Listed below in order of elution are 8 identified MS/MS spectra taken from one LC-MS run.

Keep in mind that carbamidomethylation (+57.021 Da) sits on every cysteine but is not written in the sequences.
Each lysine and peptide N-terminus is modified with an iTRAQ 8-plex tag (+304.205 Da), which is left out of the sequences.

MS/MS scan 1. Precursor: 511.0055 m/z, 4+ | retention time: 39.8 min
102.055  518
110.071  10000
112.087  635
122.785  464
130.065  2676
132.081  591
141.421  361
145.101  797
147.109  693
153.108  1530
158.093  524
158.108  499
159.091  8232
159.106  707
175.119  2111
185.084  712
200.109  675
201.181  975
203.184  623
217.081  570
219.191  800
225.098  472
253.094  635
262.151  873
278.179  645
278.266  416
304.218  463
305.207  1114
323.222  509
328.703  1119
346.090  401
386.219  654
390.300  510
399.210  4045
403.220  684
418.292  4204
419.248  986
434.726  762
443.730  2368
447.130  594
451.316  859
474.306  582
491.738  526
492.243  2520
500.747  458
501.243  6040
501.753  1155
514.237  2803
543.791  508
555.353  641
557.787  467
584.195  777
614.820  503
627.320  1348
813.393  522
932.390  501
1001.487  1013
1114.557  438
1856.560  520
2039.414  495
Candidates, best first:
1. LHTDDDLNWLDHSR 99%
Ion assignments:
102.055  518 (?)
110.071  10000 (immonium H)
112.087  635 (immonium R-NH3)
122.785  464 (?)
130.065  2676 (?)
132.081  591 (?)
141.421  361 (?)
145.101  797 (?)
147.109  693 (?)
153.108  1530 (?)
158.093  524 (y1-NH3)
158.108  499 (?)
159.091  8232 (immonium W)
159.106  707 (?)
175.119  2111 (y1)
185.084  712 (?)
200.109  675 (y3++)
201.181  975 (?)
203.184  623 (?)
217.081  570 (TD internal)
219.191  800 (?)
225.098  472 (HS internal)
253.094  635 (DH internal)
262.151  873 (y2)
278.179  645 (b2++)
278.266  416 (?)
304.218  463 (?)
305.207  1114 (?)
323.222  509 (?)
328.703  1119 (b3++)
346.090  401 (DDD internal)
386.219  654 (b4++)
390.300  510 (a1)
399.210  4045 (y3)
403.220  684 (?)
418.292  4204 (b1)
419.248  986 (?)
434.726  762 (b5-H2O++)
443.730  2368 (b5++)
447.130  594 (?)
451.316  859 (?)
474.306  582 (?)
491.738  526 (?)
492.243  2520 (b6-H2O++)
500.747  458 (?)
501.243  6040 (b6++)
501.753  1155 (?)
514.237  2803 (y4)
543.791  508 (?)
555.353  641 (b2)
557.787  467 (b7++)
584.195  777 (?)
614.820  503 (b8++)
627.320  1348 (y5)
813.393  522 (y6)
932.390  501 (?)
1001.487  1013 (b6)
1114.557  438 (b7)
1856.560  520 (?)
2039.414  495 (?)

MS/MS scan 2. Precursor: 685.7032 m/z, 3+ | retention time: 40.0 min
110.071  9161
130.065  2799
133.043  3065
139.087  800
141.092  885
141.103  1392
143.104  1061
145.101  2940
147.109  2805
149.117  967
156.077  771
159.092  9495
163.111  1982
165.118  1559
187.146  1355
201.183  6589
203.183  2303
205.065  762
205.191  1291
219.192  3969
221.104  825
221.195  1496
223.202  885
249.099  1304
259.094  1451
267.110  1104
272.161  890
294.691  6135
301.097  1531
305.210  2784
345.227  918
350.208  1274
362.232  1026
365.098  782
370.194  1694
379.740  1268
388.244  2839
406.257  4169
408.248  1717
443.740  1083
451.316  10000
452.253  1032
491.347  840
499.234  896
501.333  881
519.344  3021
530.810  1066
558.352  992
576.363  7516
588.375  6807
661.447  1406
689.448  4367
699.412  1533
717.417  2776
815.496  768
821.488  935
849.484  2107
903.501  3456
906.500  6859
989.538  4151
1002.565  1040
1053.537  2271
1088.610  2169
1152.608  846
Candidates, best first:
1. TLGLCGM(ox)VWEHK 99%
Ion assignments:
110.071  9161 (immonium H)
130.065  2799 (?)
133.043  3065 (immonium C(cam))
139.087  800 (?)
141.092  885 (?)
141.103  1392 (?)
143.104  1061 (?)
145.101  2940 (?)
147.109  2805 (?)
149.117  967 (?)
156.077  771 (?)
159.092  9495 (immonium W)
163.111  1982 (?)
165.118  1559 (?)
187.146  1355 (?)
201.183  6589 (?)
203.183  2303 (?)
205.065  762 (GM(ox) internal)
205.191  1291 (?)
219.192  3969 (?)
221.104  825 (?)
221.195  1496 (?)
223.202  885 (?)
249.099  1304 (EH-H2O internal)
259.094  1451 (?)
267.110  1104 (EH internal)
272.161  890 (?)
294.691  6135 (y2++)
301.097  1531 (?)
305.210  2784 (whole tag)
345.227  918 (?)
350.208  1274 (y3-H2O++)
362.232  1026 (?)
365.098  782 (?)
370.194  1694 (?)
379.740  1268 (?)
388.244  2839 (?)
406.257  4169 (b1)
408.248  1717 (?)
443.740  1083 (y4-NH3++)
451.316  10000 (y1)
452.253  1032 (y4++)
491.347  840 (a2)
499.234  896 (?)
501.333  881 (b2-H2O)
519.344  3021 (b2)
530.810  1066 (?)
558.352  992 (b3-H2O)
576.363  7516 (b3)
588.375  6807 (y2)
661.447  1406 (?)
689.448  4367 (b4)
699.412  1533 (y3-H2O)
717.417  2776 (y3)
815.496  768 (?)
821.488  935 (a5)
849.484  2107 (b5)
903.501  3456 (y4)
906.500  6859 (b6)
989.538  4151 (b7-CH4SO)
1002.565  1040 (y5)
1053.537  2271 (b7)
1088.610  2169 (b8-CH4SO)
1152.608  846 (b8)

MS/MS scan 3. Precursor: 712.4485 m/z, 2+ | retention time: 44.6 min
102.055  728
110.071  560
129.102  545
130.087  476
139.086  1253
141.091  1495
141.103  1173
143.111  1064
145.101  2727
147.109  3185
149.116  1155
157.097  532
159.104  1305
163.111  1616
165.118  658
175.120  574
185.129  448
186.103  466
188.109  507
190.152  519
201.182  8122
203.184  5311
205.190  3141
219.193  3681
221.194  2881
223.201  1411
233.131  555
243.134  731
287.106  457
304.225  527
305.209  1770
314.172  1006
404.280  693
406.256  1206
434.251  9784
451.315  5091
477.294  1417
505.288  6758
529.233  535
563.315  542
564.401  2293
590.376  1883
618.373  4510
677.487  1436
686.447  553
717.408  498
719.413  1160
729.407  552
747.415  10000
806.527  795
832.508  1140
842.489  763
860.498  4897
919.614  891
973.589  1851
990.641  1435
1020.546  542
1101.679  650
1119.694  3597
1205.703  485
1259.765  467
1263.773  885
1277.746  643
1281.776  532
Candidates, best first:
1. EALELLK 95%
Ion assignments:
102.055  728 (immonium E)
110.071  560 (?)
129.102  545 (?)
130.087  476 (?)
139.086  1253 (?)
141.091  1495 (?)
141.103  1173 (?)
143.111  1064 (?)
145.101  2727 (?)
147.109  3185 (?)
149.116  1155 (?)
157.097  532 (?)
159.104  1305 (?)
163.111  1616 (?)
165.118  658 (?)
175.120  574 (?)
185.129  448 (AL internal)
186.103  466 (?)
188.109  507 (?)
190.152  519 (?)
201.182  8122 (?)
203.184  5311 (?)
205.190  3141 (?)
219.193  3681 (?)
221.194  2881 (?)
223.201  1411 (?)
233.131  555 (?)
243.134  731 (LE internal)
287.106  457 (?)
304.225  527 (?)
305.209  1770 (whole tag)
314.172  1006 (?)
404.280  693 (?)
406.256  1206 (a1)
434.251  9784 (b1)
451.315  5091 (y1)
477.294  1417 (a2)
505.288  6758 (b2)
529.233  535 (?)
563.315  542 (?)
564.401  2293 (y2)
590.376  1883 (a3)
618.373  4510 (b3)
677.487  1436 (y3)
686.447  553 (?)
717.408  498 (?)
719.413  1160 (?)
729.407  552 (b4-H2O)
747.415  10000 (b4)
806.527  795 (y4)
832.508  1140 (a5)
842.489  763 (b5-H2O)
860.498  4897 (b5)
919.614  891 (y5)
973.589  1851 (b6)
990.641  1435 (y6)
1020.546  542 (?)
1101.679  650 (?)
1119.694  3597 (?)
1205.703  485 (?)
1259.765  467 (?)
1263.773  885 (?)
1277.746  643 (?)
1281.776  532 (?)

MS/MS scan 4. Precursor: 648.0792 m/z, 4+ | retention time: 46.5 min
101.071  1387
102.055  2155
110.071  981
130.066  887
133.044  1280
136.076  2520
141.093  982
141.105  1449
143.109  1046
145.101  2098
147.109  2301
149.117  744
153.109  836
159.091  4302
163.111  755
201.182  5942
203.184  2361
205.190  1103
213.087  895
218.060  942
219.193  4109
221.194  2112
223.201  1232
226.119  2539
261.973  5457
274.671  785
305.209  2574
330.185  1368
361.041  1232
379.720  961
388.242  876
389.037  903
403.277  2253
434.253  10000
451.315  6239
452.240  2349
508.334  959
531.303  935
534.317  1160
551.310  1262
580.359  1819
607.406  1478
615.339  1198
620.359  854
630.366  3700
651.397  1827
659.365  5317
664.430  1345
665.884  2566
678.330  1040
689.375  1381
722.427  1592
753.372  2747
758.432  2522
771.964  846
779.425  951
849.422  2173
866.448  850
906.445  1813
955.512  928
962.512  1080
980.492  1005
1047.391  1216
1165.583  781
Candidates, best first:
1. M(ox)VSDINNAWGCLEQAEK 99%
Ion assignments:
101.071  1387 (immonium Q)
102.055  2155 (immonium E)
110.071  981 (?)
130.066  887 (?)
133.044  1280 (immonium C(cam))
136.076  2520 (?)
141.093  982 (?)
141.105  1449 (?)
143.109  1046 (?)
145.101  2098 (?)
147.109  2301 (?)
149.117  744 (?)
153.109  836 (?)
159.091  4302 (immonium W)
163.111  755 (?)
201.182  5942 (?)
203.184  2361 (?)
205.190  1103 (?)
213.087  895 (?)
218.060  942 (?)
219.193  4109 (?)
221.194  2112 (?)
223.201  1232 (?)
226.119  2539 (?)
261.973  5457 (?)
274.671  785 (?)
305.209  2574 (whole tag)
330.185  1368 (?)
361.041  1232 (?)
379.720  961 (?)
388.242  876 (?)
389.037  903 (?)
403.277  2253 (?)
434.253  10000 (?)
451.315  6239 (y1)
452.240  2349 (b1)
508.334  959 (?)
531.303  935 (?)
534.317  1160 (?)
551.310  1262 (b2)
580.359  1819 (y2)
607.406  1478 (?)
615.339  1198 (?)
620.359  854 (?)
630.366  3700 (?)
651.397  1827 (y3)
659.365  5317 (?)
664.430  1345 (?)
665.884  2566 (?)
678.330  1040 (?)
689.375  1381 (b4-CH4SO)
722.427  1592 (?)
753.372  2747 (b4)
758.432  2522 (?)
771.964  846 (?)
779.425  951 (?)
849.422  2173 (?)
866.448  850 (b5)
906.445  1813 (?)
955.512  928 (?)
962.512  1080 (?)
980.492  1005 (b6)
1047.391  1216 (?)
1165.583  781 (b8)

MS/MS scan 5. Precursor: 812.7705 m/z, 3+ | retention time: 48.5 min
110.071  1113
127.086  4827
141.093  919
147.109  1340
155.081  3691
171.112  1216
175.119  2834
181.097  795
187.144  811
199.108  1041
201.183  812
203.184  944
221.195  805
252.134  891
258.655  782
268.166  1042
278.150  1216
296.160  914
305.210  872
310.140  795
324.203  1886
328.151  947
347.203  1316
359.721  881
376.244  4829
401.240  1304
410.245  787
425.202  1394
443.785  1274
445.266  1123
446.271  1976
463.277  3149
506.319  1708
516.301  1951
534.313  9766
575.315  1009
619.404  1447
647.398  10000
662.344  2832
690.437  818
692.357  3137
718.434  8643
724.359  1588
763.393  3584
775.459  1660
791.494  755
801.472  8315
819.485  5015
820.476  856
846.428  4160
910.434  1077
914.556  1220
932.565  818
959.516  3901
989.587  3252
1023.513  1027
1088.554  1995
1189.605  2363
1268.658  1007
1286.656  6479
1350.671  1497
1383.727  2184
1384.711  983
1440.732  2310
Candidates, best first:
1. ASALATIGPPTELM(ox)TSEVTAR 99%
Ion assignments:
110.071  1113 (?)
127.086  4827 (GP-CO internal)
141.093  919 (?)
147.109  1340 (?)
155.081  3691 (GP internal)
171.112  1216 (IG internal)
175.119  2834 (y1)
181.097  795 (PT-H2O internal)
187.144  811 (?)
199.108  1041 (PT internal)
201.183  812 (?)
203.184  944 (?)
221.195  805 (?)
252.134  891 (GPP internal)
258.655  782 (?)
268.166  1042 (IGP internal)
278.150  1216 (PPT-H2O internal)
296.160  914 (PPT internal)
305.210  872 (whole tag)
310.140  795 (PTE-H2O internal)
324.203  1886 (?)
328.151  947 (PTE internal)
347.203  1316 (y3)
359.721  881 (?)
376.244  4829 (b1)
401.240  1304 (?)
410.245  787 (?)
425.202  1394 (PPTE internal)
443.785  1274 (?)
445.266  1123 (b2-H2O)
446.271  1976 (y4)
463.277  3149 (b2)
506.319  1708 (a3)
516.301  1951 (b3-H2O)
534.313  9766 (b3)
575.315  1009 (y5)
619.404  1447 (a4)
647.398  10000 (b4)
662.344  2832 (y6)
690.437  818 (?)
692.357  3137 (y13-CH4SO++)
718.434  8643 (b5)
724.359  1588 (y13++)
763.393  3584 (y7)
775.459  1660 (?)
791.494  755 (a6)
801.472  8315 (b6-H2O)
819.485  5015 (b6)
820.476  856 (?)
846.428  4160 (y8-CH4SO)
910.434  1077 (y8)
914.556  1220 (b7-H2O)
932.565  818 (b7)
959.516  3901 (y9-CH4SO)
989.587  3252 (b8)
1023.513  1027 (y9)
1088.554  1995 (y10-CH4SO)
1189.605  2363 (y11-CH4SO)
1268.658  1007 (?)
1286.656  6479 (y12-CH4SO)
1350.671  1497 (y12)
1383.727  2184 (?)
1384.711  983 (?)
1440.732  2310 (y14-CH4SO)

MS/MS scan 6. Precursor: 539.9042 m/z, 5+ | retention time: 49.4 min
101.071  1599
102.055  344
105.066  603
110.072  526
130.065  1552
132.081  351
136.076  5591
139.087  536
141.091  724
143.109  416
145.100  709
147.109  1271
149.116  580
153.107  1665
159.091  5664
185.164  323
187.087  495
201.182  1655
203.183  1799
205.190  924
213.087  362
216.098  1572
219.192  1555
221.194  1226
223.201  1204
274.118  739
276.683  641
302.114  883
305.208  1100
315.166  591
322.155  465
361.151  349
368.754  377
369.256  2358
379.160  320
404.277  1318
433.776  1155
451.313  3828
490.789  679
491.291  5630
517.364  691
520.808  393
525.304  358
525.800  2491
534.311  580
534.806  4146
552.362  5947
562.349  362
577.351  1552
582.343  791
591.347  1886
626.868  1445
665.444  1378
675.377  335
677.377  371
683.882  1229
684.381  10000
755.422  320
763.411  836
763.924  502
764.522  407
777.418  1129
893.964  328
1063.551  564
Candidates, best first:
1. KEDSLADWYSQVITK 99%
Ion assignments:
101.071  1599 (immonium Q)
102.055  344 (immonium E)
105.066  603 (?)
110.072  526 (?)
130.065  1552 (?)
132.081  351 (?)
136.076  5591 (immonium Y)
139.087  536 (?)
141.091  724 (?)
143.109  416 (?)
145.100  709 (?)
147.109  1271 (?)
149.116  580 (?)
153.107  1665 (?)
159.091  5664 (immonium W)
185.164  323 (?)
187.087  495 (?)
201.182  1655 (?)
203.183  1799 (?)
205.190  924 (?)
213.087  362 (?)
216.098  1572 (SQ internal)
219.192  1555 (?)
221.194  1226 (?)
223.201  1204 (?)
274.118  739 (?)
276.683  641 (y2++)
302.114  883 (?)
305.208  1100 (whole tag)
315.166  591 (SQV internal)
322.155  465 (?)
361.151  349 (?)
368.754  377 (?)
369.256  2358 (b1++)
379.160  320 (YSQ internal)
404.277  1318 (?)
433.776  1155 (b2++)
451.313  3828 (y1)
490.789  679 (?)
491.291  5630 (b3++)
517.364  691 (?)
520.808  393 (?)
525.304  358 (?)
525.800  2491 (b4-H2O++)
534.311  580 (?)
534.806  4146 (b4++)
552.362  5947 (y2)
562.349  362 (?)
577.351  1552 (?)
582.343  791 (b5-H2O++)
591.347  1886 (b5++)
626.868  1445 (b6++)
665.444  1378 (y3)
675.377  335 (b7-H2O++)
677.377  371 (?)
683.882  1229 (?)
684.381  10000 (b7++)
755.422  320 (?)
763.411  836 (?)
763.924  502 (?)
764.522  407 (y4)
777.418  1129 (b8++)
893.964  328 (?)
1063.551  564 (b13-H2O++)

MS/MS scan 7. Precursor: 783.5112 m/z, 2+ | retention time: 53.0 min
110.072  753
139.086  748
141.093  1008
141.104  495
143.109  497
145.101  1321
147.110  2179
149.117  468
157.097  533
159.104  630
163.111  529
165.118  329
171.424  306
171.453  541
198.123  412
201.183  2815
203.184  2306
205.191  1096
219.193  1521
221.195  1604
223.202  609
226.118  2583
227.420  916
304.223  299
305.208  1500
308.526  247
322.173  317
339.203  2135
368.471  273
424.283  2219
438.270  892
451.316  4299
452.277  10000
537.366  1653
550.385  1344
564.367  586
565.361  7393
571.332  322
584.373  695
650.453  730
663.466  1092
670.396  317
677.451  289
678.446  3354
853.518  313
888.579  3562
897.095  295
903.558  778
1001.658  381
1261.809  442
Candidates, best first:
1. FIIPQIVK 99%
Ion assignments:
110.072  753 (?)
139.086  748 (?)
141.093  1008 (?)
141.104  495 (?)
143.109  497 (?)
145.101  1321 (?)
147.110  2179 (?)
149.117  468 (?)
157.097  533 (?)
159.104  630 (?)
163.111  529 (?)
165.118  329 (?)
171.424  306 (?)
171.453  541 (?)
198.123  412 (PQ-CO internal)
201.183  2815 (?)
203.184  2306 (?)
205.191  1096 (?)
219.193  1521 (?)
221.195  1604 (?)
223.202  609 (?)
226.118  2583 (PQ internal)
227.420  916 (?)
304.223  299 (?)
305.208  1500 (whole tag)
308.526  247 (?)
322.173  317 (?)
339.203  2135 (IPQ internal)
368.471  273 (?)
424.283  2219 (a1)
438.270  892 (PQIV internal)
451.316  4299 (y1)
452.277  10000 (b1)
537.366  1653 (a2)
550.385  1344 (y2)
564.367  586 (?)
565.361  7393 (b2)
571.332  322 (?)
584.373  695 (?)
650.453  730 (a3)
663.466  1092 (y3)
670.396  317 (?)
677.451  289 (?)
678.446  3354 (b3)
853.518  313 (?)
888.579  3562 (y5)
897.095  295 (?)
903.558  778 (b5)
1001.658  381 (y6)
1261.809  442 (?)

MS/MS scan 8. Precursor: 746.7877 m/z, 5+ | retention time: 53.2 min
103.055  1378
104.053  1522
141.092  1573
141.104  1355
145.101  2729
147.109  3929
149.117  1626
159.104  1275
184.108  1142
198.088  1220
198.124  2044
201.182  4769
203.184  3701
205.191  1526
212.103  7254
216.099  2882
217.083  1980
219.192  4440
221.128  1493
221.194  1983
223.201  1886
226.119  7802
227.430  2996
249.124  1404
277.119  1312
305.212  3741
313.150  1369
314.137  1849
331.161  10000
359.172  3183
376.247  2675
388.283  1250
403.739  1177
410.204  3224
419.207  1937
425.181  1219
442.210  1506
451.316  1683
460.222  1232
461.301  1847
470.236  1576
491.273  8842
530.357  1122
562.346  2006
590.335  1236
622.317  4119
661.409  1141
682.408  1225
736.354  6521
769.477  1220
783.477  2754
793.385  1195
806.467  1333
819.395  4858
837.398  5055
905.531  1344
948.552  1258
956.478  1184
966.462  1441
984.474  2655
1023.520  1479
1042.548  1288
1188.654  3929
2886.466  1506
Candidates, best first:
1. ADMNTFPNFTFEDPKFEVVEKPQS 90%
Ion assignments:
103.055  1378 (?)
104.053  1522 (immonium M)
141.092  1573 (?)
141.104  1355 (?)
145.101  2729 (?)
147.109  3929 (?)
149.117  1626 (?)
159.104  1275 (?)
184.108  1142 (?)
198.088  1220 (?)
198.124  2044 (?)
201.182  4769 (?)
203.184  3701 (?)
205.191  1526 (?)
212.103  7254 (?)
216.099  2882 (y2-H2O)
217.083  1980 (y2-NH3)
219.192  4440 (?)
221.128  1493 (?)
221.194  1983 (?)
223.201  1886 (?)
226.119  7802 (?)
227.430  2996 (?)
249.124  1404 (?)
277.119  1312 (?)
305.212  3741 (whole tag)
313.150  1369 (y3-H2O)
314.137  1849 (y3-NH3)
331.161  10000 (y3)
359.172  3183 (FPN internal)
376.247  2675 (b1)
388.283  1250 (?)
403.739  1177 (?)
410.204  3224 (?)
419.207  1937 (?)
425.181  1219 (?)
442.210  1506 (?)
451.316  1683 (?)
460.222  1232 (?)
461.301  1847 (?)
470.236  1576 (?)
491.273  8842 (b2)
530.357  1122 (?)
562.346  2006 (?)
590.335  1236 (?)
622.317  4119 (b3)
661.409  1141 (?)
682.408  1225 (?)
736.354  6521 (b4)
769.477  1220 (?)
783.477  2754 (?)
793.385  1195 (?)
806.467  1333 (PKFE internal)
819.395  4858 (b5-H2O)
837.398  5055 (b5)
905.531  1344 (PKFEV internal)
948.552  1258 (y11++)
956.478  1184 (a6)
966.462  1441 (b6-H2O)
984.474  2655 (b6)
1023.520  1479 (?)
1042.548  1288 (?)
1188.654  3929 (?)
2886.466  1506 (?)

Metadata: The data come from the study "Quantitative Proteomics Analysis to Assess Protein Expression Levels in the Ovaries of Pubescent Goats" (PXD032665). Source organism: Capra hircus. The study compares ovarian protein abundance between prepubertal and pubertal goats of an indigenous breed to find proteins linked to puberty onset. Left ovaries from three prepubertal and three pubertal goats were labelled with iTRAQ, pooled and analysed together by LC-MS/MS. Sample details: strain: Anhui white goat; material: ovary; itraq mix: prepubertal and pubertal ovaries. Protease used: trypsin. Run on Q Exactive HF.